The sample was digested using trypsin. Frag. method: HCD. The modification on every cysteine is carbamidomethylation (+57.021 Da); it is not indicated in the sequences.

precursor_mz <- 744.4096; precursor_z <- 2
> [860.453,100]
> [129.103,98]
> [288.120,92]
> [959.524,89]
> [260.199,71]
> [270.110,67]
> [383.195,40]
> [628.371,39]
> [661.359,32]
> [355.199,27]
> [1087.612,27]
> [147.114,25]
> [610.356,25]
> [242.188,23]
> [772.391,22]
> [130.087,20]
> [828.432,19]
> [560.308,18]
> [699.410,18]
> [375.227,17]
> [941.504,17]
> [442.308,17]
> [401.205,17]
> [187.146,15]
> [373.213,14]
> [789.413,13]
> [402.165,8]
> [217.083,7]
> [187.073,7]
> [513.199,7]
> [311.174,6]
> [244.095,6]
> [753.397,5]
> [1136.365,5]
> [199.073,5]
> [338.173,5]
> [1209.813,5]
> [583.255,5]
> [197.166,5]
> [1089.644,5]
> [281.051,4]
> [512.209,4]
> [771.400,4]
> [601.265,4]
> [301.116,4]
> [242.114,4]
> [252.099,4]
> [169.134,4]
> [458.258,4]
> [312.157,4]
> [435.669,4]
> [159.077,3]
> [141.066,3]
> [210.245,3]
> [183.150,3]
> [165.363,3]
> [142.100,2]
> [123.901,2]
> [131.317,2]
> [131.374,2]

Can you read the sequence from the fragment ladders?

Neutral precursor mass: 1486.805 Da, from m/z 744.4096 at charge 2+.

y series from the C-terminal end, starting value H2O + H+ (19.018):
y1 147.114: +128.096 = K
y2 260.199: +113.085 = L/I
y3 375.227: +115.028 = D
y5 560.308: +185.081 = a gap, perhaps A + N, or G + Q
y6 661.359: +101.051 = T
y7 789.413: +128.054 = Q
y8 860.453: +71.040 = A
y9 959.524: +99.071 = V
y10 1087.612: +128.088 = K
From the last y ion to the intact peptide (MH+): 400.20 = a stretch of undetermined residues

The b-ion series, read from the N-terminus, with a start of 1.007 (one proton):
b 187.073: +186.066 = a gap, perhaps W, or A + D, or E + G
b 288.120: +101.047 = T
b 401.205: +113.085 = L/I
b 628.371: +227.166 = a gap, perhaps K + V
b 699.410: +71.039 = A

These steps get as far as <gap 186.066>TLKVAQT<gap 185.081>DLK, leaving the gaps open. L stands for leucine or isoleucine, which have the same mass.

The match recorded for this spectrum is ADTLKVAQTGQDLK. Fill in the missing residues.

AD accounts for the 186.066 gap (calc. 186.064).
GQ accounts for the 185.081 gap (calc. 185.080).
Its calculated mass is 1486.799 Da, and the precursor gives 1486.805.

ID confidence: 99%
Fragment ions: [(860.453, "y8"), (129.103, "y1-18"), (288.120, "b3"), (959.524, "y9"), (260.199, "y2"), (270.110, "b3-18"), (383.195, "b4-18"), (628.371, "b6"), (661.359, "y6"), (1087.612, "y10"), (147.114, "y1"), (610.356, "b6-18"), (242.188, "y2-18"), (772.391, "y7-17"), (130.087, "y1-17"), (560.308, "y5"), (699.410, "b7"), (375.227, "y3"), (941.504, "y9-18"), (442.308, "int(TLKV)"), (401.205, "b4"), (373.213, "a4"), (789.413, "y7"), (402.165, "int(TGQD)"), (217.083, "int(DT)"), (187.073, "b2"), (244.095, "int(QD)"), (199.073, "int(DT-18)"), (771.400, "y7-18"), (301.116, "int(GQD)"), (159.077, "a2")]